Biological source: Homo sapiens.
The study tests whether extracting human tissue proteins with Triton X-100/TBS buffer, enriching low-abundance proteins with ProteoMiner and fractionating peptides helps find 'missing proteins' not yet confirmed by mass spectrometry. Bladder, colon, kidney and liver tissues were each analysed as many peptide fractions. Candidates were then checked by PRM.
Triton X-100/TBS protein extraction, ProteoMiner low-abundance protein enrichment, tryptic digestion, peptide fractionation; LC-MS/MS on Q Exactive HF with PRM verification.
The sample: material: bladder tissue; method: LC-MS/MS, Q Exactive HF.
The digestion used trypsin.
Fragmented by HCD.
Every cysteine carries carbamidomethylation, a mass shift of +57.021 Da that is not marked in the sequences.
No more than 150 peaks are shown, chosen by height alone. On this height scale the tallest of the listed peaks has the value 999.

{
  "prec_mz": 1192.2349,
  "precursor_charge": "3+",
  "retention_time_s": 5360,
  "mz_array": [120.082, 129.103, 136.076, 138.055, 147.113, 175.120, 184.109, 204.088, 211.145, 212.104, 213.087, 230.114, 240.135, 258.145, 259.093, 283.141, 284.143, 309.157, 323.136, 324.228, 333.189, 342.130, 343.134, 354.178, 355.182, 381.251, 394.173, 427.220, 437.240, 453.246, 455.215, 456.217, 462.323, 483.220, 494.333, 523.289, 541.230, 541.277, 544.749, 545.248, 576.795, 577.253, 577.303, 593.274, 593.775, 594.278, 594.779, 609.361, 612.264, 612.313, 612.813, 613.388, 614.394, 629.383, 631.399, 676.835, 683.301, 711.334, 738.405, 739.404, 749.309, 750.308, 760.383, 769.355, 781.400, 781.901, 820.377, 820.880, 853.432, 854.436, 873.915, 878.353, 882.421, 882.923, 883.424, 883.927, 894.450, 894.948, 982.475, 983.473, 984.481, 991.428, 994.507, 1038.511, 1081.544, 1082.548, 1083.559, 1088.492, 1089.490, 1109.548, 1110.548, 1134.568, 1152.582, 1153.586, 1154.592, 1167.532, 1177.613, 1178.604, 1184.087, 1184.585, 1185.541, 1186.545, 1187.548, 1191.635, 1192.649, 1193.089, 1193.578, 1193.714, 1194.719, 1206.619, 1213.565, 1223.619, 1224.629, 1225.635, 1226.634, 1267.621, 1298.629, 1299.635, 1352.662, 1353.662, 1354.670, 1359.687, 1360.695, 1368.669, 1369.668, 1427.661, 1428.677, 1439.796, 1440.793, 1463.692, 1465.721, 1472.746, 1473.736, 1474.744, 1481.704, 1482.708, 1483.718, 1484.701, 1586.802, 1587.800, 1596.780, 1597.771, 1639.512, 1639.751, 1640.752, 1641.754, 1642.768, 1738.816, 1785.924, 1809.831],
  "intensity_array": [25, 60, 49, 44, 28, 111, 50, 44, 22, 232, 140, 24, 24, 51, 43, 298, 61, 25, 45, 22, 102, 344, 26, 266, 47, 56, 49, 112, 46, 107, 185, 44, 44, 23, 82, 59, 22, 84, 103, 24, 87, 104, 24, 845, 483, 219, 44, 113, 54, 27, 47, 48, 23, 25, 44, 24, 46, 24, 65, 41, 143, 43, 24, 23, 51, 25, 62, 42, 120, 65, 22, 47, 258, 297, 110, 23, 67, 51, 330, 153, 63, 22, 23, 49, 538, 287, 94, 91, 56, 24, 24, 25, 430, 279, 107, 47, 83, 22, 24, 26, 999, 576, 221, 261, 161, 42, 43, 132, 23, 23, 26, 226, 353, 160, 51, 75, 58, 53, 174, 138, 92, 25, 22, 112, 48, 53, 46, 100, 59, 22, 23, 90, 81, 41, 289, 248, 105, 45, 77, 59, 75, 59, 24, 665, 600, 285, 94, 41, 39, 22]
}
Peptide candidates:
  [+42.0106]-LGLGIDEDEVAAEEPNAAVPDEIPPLEGDEDASR (very likely)
PTMs: acetylation on the N-terminus | Calculated monoisotopic mass: 3573.6482 Da | Error: +9.7 ppm | Bonds covered: 12 of 33 | Protein: Heat shock protein HSP 90-beta (HSP90AB1, P08238) | Location: 686-719 | Taxon: Homo sapiens | Residues the ladder does not order: L1-A18, P20-D21, G28-D29, E30-D31, A32-S33
Fragment assignments: 175.120 y(1), 333.189 y(3), 577.253 y(5), 749.309 y(7), 878.353 y(8), 991.428 y(9), 1088.492 y(10), 544.749 y(10)++, 1185.541 y(11), 593.274 y(11)++, 1298.629 y(12), 1427.661 y(13), 1639.751 y(15), 820.377 y(15)++, 1738.816 y(16), 1167.532 y(11)-H2O, 283.141 internal PNA, 342.130 internal PDE, 354.178 internal PNAA, 437.240 internal EIPP, 453.246 internal PNAAV, 455.215 internal PDEI, 284.143 internal PNA isotope, 343.134 internal PDE isotope, 355.182 internal PNAA isotope, 456.217 internal PDEI isotope, 545.248 y(10)++ isotope, 593.775 y(11)++ isotope, 594.278 y(11)++ 2nd isotope, 594.779 y(11)++ 3rd isotope, 750.308 y(7) isotope, 820.880 y(15)++ isotope, 1089.490 y(10) isotope, 1186.545 y(11) isotope, 1187.548 y(11) 2nd isotope, 1299.635 y(12) isotope, 1640.752 y(15) isotope, 1641.754 y(15) 2nd isotope, 1642.768 y(15) 3rd isotope